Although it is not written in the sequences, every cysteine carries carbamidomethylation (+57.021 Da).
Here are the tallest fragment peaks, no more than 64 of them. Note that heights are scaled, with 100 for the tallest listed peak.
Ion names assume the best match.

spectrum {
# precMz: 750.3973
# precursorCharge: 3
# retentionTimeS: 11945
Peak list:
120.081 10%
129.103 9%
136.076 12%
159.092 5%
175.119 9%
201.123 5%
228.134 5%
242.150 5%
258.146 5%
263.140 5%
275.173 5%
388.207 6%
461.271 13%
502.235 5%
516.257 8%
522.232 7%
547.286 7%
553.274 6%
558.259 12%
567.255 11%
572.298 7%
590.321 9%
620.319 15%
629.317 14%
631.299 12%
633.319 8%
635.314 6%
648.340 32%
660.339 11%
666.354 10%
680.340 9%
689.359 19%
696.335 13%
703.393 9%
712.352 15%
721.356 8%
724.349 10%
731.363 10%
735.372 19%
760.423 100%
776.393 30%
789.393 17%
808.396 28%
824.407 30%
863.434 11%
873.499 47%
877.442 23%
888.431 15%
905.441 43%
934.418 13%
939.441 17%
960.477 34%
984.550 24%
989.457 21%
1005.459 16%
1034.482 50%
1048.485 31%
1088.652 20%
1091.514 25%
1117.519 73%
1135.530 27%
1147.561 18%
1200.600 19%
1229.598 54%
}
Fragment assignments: 120.08: imm(F) | 129.10: y1-H2O | 228.13: int(VQ) | 242.15: int(LQ) | 258.15: y2-NH3 | 275.17: y2 | 461.27: y4 | 572.30: y5-H2O | 590.32: y5 | 631.30: b6-NH3 | 648.34: b6 | 703.39: y6 | 760.42: y7 | 776.39: b7 | 873.50: y8 | 877.44: a8 | 905.44: b8 | 984.55: y9-NH3 | 1034.48: b9 | 1117.52: b10-H2O | 1135.53: b10
First choice: KGDSFLQEETLQLGLESVQK - 0.99
Error: +5.1 ppm
Matched intensity: 46%
Cleavages seen: 11 of 19
Measured neutral mass: 2248.170 Da

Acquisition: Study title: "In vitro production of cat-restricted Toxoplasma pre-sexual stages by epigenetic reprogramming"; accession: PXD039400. Organisms in this study: Homo sapiens and Toxoplasma gondii RH. Protease for the digest: trypsin. The instrument was Q Exactive HF.